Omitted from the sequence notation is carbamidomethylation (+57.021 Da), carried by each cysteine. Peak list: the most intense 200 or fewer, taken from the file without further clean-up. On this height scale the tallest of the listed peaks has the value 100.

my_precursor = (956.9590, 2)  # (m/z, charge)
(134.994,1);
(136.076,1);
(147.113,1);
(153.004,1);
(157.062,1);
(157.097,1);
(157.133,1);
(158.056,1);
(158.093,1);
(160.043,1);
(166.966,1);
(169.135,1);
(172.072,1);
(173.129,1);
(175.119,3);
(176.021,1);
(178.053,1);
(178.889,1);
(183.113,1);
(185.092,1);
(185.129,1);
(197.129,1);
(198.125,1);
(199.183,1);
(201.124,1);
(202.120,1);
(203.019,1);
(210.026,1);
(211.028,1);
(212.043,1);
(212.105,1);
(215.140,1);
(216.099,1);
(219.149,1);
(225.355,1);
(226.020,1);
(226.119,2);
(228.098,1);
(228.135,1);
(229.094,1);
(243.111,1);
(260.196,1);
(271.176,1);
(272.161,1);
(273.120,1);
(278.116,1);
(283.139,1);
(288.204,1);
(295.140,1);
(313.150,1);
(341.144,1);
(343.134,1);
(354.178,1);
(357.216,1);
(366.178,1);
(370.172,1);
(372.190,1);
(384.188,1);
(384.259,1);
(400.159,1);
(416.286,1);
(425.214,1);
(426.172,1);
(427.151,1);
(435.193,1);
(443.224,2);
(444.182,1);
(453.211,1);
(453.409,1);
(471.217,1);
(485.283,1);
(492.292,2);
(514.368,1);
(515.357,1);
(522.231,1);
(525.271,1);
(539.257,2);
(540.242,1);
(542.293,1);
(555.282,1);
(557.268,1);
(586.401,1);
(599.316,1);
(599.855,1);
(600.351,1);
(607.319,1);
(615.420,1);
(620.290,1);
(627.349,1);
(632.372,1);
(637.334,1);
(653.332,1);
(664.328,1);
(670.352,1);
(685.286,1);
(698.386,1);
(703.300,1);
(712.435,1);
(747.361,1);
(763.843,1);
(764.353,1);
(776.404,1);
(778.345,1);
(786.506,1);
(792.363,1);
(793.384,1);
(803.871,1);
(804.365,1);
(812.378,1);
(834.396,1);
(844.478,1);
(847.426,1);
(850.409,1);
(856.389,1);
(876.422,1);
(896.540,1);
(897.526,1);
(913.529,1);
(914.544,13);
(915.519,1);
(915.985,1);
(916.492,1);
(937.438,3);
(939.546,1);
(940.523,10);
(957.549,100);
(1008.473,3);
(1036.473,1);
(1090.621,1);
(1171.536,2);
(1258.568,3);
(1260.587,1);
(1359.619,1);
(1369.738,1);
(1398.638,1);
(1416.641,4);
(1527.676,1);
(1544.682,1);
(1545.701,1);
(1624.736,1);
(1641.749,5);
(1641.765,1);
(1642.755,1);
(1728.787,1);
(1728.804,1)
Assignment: AISPQGTSYASGGEDGFIR
Confidence: confident, 99%
Formula: C82H125N23O30
Error: +3.8 ppm
Source protein: Eukaryotic translation initiation factor 3 subunit I (TIF34, P40217)
Observed mass: 1911.903 Da
Fragment matches: [(175.119, "y_1 +R"), (288.204, "y_2 +I"), (492.292, "y_4 +GF"), (607.319, "y_5 +D"), (793.384, "y_7 +GE"), (850.409, "y_8 +G"), (937.438, "y_9 +S"), (1008.473, "y_10 +A"), (1171.536, "y_11 +Y"), (1258.568, "y_12 +S"), (1359.619, "y_13 +T"), (1416.641, "y_14 +G"), (1641.749, "y_16 +PQ"), (1728.787, "y_17 +S"), (185.129, "b_2 +AI"), (272.161, "b_3 +S"), (158.093, "y_1-NH3"), (271.176, "y_2-NH3"), (1398.638, "y_14-H2O"), (1527.676, "y_15-NH3"), (763.843, "y_15-H2O^2+"), (1624.736, "y_16-NH3"), (812.378, "y_16-H2O^2+"), (856.389, "y_17-NH3^2+"), (637.334, "b_7-H2O"), (157.133, "a_2"), (216.099, "int. ASG"), (273.120, "int. ASGG"), (283.139, "int. PQG"), (295.140, "int. SPQ-H2O"), (313.150, "int. SPQ"), (370.172, "int. SPQG"), (384.188, "int. PQGT"), (471.217, "int. PQGTS"), (136.076, "imm Y"), (1642.755, "y_16 isotope")]

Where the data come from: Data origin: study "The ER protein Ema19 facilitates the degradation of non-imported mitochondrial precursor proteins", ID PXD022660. The study's record names Chlamydomonas reinhardtii and Saccharomyces cerevisiae. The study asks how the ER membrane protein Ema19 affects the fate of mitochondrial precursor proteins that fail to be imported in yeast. Sample details: material: cell lysate; medium: full medium with 2% glucose; extract: GFP-Trap co-immunoprecipitation, on-bead tryptic digest. Digestion was done with trypsin. These spectra were measured on Q Exactive HF. The peak lists were processed by MaxQuant, which moves fragments of known charge to their 1+ m/z.